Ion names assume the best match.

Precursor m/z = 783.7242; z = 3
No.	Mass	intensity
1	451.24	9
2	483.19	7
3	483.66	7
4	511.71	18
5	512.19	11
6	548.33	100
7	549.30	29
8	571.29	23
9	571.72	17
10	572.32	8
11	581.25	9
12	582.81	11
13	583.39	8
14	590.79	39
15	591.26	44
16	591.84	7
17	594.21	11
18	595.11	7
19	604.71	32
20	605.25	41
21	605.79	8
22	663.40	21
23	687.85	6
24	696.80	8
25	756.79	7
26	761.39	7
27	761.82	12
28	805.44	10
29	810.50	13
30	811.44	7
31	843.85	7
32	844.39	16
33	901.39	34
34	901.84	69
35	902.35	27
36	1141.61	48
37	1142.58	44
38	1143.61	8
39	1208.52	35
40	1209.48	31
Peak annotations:
m/z 451.24: y1
m/z 483.19: b5(2+)
m/z 511.71: b6(2+)
m/z 548.33: y2
m/z 549.30: y2 M+1
m/z 571.29: y7(2+)
m/z 581.25: b2
m/z 605.25: b7(2+)
m/z 663.40: y3
m/z 687.85: b9-H2O(2+)
m/z 696.80: b9(2+)
m/z 761.39: b10-H2O(2+)
m/z 805.44: b4
m/z 810.50: y4
m/z 811.44: y4 M+1
m/z 844.39: b11(2+)
m/z 901.84: b12(2+)
m/z 1141.61: y7
m/z 1142.58: y7 M+1
m/z 1208.52: b7
m/z 1209.48: b7 M+1
Peptide: (tmtpro)-FESHC(cam)GWPSFFDPK(tmtpro)
Assignment confidence: high, 99%
Error: -1.6 ppm
Explained intensity: 64%
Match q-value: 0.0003
Species: Streptomyces formicae
Order taken from the database: F1-E2, S3-H4, P8-S9

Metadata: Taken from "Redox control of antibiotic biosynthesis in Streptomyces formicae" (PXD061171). The sample was prepared from Streptomyces formicae. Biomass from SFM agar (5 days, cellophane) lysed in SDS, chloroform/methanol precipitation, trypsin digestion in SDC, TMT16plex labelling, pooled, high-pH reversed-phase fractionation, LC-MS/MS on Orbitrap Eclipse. Sample details: material: whole-cell biomass; medium: SFM agar; time: 5 days growth. enzyme=trypsin. Spectra were acquired by CID fragmentation; the instrument was Orbitrap Eclipse. Fragment masses are of low resolution, good to about 0.5 m/z.